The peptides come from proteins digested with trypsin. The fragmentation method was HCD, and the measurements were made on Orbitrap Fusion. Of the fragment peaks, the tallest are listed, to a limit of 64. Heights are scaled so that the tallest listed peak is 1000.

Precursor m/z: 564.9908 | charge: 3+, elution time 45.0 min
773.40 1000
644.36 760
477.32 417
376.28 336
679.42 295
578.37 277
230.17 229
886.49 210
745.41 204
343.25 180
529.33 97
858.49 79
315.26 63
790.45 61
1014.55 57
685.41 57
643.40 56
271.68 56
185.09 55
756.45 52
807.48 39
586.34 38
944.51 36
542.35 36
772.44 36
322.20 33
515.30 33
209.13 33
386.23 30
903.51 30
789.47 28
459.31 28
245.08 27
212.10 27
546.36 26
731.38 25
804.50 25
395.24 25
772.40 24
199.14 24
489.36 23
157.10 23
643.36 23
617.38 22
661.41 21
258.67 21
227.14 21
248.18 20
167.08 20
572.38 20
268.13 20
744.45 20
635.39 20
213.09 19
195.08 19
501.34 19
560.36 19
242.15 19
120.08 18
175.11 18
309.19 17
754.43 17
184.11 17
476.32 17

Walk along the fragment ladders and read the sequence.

The precursor ion (m/z 564.9908, charge 3+) has a neutral mass of 1691.951 Da.

Starting from water plus a proton (19.018), the y series reads from the C-terminus:
y1 376.28: +357.26 = K(+229.16)
y2 477.32: +101.04 = T
y3 578.37: +101.05 = T
y4 679.42: +101.05 = T
y5 807.48: +128.06 = Q
MH+ - last y ion: 885.48 = residues not identified by this step

b series from the N-terminal end, starting value H+ (1.007):
b1 343.25: +342.24 = L/I with the terminal +229.16
b2 529.33: +186.08 = W
b3 644.36: +115.03 = D
b4 773.40: +129.04 = E
b5 886.49: +113.09 = L/I
b6 1014.55: +128.06 = Q

The peptide assignment is (+229.16)-LWDELQTTTK(+229.16), for which the calculated mass is 1691.950 Da. The masses do not tell L from I, so that choice is not read from the ladders.

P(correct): 99%
Annotated peaks: [(230.17, "cleaved tag"), (242.15, "internal LQ"), (245.08, "internal DE"), (315.26, "a1"), (343.25, "b1"), (376.28, "y1"), (395.24, "y5-H2O++"), (459.31, "y2-H2O"), (477.32, "y2"), (501.34, "a2"), (529.33, "b2"), (560.36, "y3-H2O"), (578.37, "y3"), (644.36, "b3"), (661.41, "y4-H2O"), (679.42, "y4"), (745.41, "a4"), (773.40, "b4"), (789.47, "y5-H2O"), (790.45, "y5-NH3"), (807.48, "y5"), (858.49, "a5"), (886.49, "b5"), (1014.55, "b6")]